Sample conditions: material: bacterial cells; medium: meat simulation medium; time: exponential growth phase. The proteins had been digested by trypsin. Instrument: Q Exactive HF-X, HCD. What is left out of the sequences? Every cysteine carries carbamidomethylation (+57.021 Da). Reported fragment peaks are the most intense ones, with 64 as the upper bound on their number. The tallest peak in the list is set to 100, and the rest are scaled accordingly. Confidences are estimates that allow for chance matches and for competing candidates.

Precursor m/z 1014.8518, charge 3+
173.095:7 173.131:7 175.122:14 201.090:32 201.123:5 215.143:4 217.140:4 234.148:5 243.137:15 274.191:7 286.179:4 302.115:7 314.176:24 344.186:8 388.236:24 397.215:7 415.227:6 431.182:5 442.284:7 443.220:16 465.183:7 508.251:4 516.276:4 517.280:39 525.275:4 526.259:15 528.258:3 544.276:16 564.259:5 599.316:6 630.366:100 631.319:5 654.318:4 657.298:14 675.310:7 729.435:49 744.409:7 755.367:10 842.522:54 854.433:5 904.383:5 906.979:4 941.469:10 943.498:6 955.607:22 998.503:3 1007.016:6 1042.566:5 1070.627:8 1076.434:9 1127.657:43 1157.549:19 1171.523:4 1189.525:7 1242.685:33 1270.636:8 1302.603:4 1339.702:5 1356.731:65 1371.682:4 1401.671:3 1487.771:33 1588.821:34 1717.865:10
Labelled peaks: y2 = 234.148, y3 = 397.215, y4 = 525.275, y5 = 654.318, y6 = 755.367, y7 = 854.433, y8 = 941.469, y10 = 1157.549, y11 = 1270.636, y12 = 1371.682, y19^2 = 1007.016, b6 = 631.319, b7 = 744.409, y4-NH3 = 508.251, y19-NH3^2 = 998.503, a2 = 217.140
Suggested sequence: IMTGDLLGTQGATAVNQTISESVTEQYSK
Confidence in the match: good, 90%
Formula: C128H212N34O49S | Monoisotopic mass: 3041.4863 Da | Explained intensity: 11% | Backbone bonds with an ion: 13 of 28 | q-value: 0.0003 | Observed mass: 3041.534 Da | Order not shown by the fragments: I1-L6, G8-Q10, G11-Q17, S20-E21, S28-K29